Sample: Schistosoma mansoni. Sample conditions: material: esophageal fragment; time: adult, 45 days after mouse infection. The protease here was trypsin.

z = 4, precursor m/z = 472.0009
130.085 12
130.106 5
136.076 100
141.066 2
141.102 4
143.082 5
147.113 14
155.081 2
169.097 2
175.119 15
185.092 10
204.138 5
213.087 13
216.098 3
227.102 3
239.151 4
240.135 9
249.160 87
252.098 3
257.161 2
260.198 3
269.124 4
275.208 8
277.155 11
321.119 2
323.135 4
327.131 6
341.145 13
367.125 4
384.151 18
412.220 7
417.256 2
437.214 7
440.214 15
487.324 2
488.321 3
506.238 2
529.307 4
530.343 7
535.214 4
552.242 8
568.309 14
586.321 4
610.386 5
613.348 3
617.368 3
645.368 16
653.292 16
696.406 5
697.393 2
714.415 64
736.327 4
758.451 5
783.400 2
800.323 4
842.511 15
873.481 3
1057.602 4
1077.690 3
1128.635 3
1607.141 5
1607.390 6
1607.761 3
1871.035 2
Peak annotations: y1 147.11 | y2 275.21 | y4 488.32 | y5 617.37 | y6 714.42 | y7 842.51 | y9 1057.60 | y9 2+ 529.31 | y10 1128.64 | y11 2+ 613.35 | b2 277.16 | y1-NH3 130.09 | y6-H2O 696.41 | y6-NH3 697.39 | a2 249.16 | int(PA-CO) 141.10 | int(GP) 155.08 | int(PA) 169.10 | int(PD-CO) 185.09 | int(PD) 213.09 | int(SQ) 216.10 | int(PE) 227.10 | int(QK) 257.16 | int(NGP) 269.12 | int(PEN-H2O) 323.14 | int(PDN) 327.13 | int(PEN) 341.15 | int(PDNG) 384.15 | int(IPDN) 440.21 | int(PDNGPA) 552.24 | int(PENVK) 568.31 | immonium Y 136.08
Candidates:
#1 YIPDNGPASQKPENVKK	confident
Modified residues: none
Monoisotopic mass: 1883.9741 Da
Bond coverage: 10 of 16